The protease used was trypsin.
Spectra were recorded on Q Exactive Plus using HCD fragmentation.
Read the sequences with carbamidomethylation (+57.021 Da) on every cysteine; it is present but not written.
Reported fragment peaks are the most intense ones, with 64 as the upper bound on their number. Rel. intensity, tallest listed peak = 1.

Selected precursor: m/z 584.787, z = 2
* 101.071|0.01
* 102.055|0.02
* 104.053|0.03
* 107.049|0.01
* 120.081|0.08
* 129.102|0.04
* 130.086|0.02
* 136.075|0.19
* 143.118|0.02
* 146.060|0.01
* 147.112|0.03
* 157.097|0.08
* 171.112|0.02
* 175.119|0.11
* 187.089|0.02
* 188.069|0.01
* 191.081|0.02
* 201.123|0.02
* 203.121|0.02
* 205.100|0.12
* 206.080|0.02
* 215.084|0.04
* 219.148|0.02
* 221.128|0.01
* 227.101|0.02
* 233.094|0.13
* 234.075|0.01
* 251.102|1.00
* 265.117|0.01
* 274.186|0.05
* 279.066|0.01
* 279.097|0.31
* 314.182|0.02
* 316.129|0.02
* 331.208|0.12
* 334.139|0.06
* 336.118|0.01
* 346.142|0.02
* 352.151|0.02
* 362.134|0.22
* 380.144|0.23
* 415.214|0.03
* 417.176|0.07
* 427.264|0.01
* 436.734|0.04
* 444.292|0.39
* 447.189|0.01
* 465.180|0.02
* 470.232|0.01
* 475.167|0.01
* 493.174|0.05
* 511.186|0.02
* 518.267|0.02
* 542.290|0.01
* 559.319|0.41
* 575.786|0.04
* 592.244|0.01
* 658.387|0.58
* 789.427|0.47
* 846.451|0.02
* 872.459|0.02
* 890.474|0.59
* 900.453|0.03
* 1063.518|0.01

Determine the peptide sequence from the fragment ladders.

Neutral mass 1167.559 Da (precursor m/z 584.787, 2+).

In the y series, reading runs from the C-terminus and begins at water plus a proton (19.018):
y1 175.119: +156.101 = R
y2 274.186: +99.067 = V
y3 331.208: +57.022 = G
y4 444.292: +113.084 = L/I
y5 559.319: +115.027 = D
y6 658.387: +99.068 = V
y7 789.427: +131.040 = M
y8 890.474: +101.047 = T
MH+ minus the last y ion: 278.09 = possibly D + Y, or F + M, or M + M(+15.99)

b ions in order from the N-terminus, measured from a proton (1.007):
b2 279.097: +278.090 = possibly D + Y, or F + M, or M + M(+15.99)
b3 380.144: +101.047 = T
b4 511.186: +131.042 = M

Together the steps give [278.090]TMVDLGVR, with each open stretch written as its mass. L is written for L/I.

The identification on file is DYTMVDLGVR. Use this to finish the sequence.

DY accounts for the 278.090 gap (calc. 278.090).
Its calculated mass is 1167.559 Da, and the precursor gives 1167.559.

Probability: 99%
Peak identities: 104.053 imm. M, 129.102 internal-GV-CO, 136.075 imm. Y, 143.118 internal-LG-CO, 157.097 internal-GV, 171.112 internal-LG, 175.119 y1, 205.100 internal-TM-CO, 215.084 internal-TM-H2O, 233.094 internal-TM, 251.102 a2, 265.117 internal-YT, 274.186 y2, 279.097 b2, 314.182 y3-NH3, 331.208 y3, 346.142 internal-MVD, 352.151 a3, 362.134 b3-H2O, 380.144 b3, 427.264 y4-NH3, 436.734 y8-H2O++, 444.292 y4, 447.189 internal-TMVD, 493.174 b4-H2O, 511.186 b4, 518.267 y9-H2O++, 542.290 y5-NH3, 559.319 y5, 575.786 p-H2O++, 592.244 b5-H2O, 658.387 y6, 789.427 y7, 872.459 y8-H2O, 890.474 y8